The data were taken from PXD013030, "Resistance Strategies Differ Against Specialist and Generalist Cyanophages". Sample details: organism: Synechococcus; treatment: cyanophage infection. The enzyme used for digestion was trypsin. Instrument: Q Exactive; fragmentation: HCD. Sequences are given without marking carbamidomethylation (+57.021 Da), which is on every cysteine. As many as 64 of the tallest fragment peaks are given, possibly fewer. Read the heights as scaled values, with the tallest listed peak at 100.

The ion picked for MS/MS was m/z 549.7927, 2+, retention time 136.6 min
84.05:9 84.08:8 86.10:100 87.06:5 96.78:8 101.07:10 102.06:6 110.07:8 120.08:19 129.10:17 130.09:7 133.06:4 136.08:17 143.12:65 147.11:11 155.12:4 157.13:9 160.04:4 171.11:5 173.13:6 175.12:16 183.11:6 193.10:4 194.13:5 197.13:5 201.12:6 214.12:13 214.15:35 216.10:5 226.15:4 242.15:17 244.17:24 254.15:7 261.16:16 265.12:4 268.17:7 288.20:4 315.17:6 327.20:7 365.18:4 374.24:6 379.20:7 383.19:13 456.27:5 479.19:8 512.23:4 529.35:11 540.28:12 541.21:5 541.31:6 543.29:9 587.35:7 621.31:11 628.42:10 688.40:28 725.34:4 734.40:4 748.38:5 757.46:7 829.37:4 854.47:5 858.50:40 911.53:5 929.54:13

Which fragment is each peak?
y1: 147.11
y2: 261.16
y3: 374.24
y5: 587.35
y6: 688.40
b5: 512.23
b7: 725.34
y1-H2O: 129.10
y1-NH3: 130.09
a1: 84.05
internal TNV: 315.17
internal NVI: 327.20
immonium K-NH3: 84.08
immonium L/I: 86.10
immonium N: 87.06
immonium Q: 101.07

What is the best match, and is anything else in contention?
[Gln->pyro-Glu]-QDAITNVINK
How sure: 99%
Competing matches: none

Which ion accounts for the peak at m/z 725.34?
The ion at m/z 725.34 is b7, corresponding to the first 7 residues (QDAITNV), charge 1+.

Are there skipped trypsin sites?
Zero.

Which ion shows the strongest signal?
It is immonium L/I at m/z 86.10: the immonium ion of leucine or isoleucine.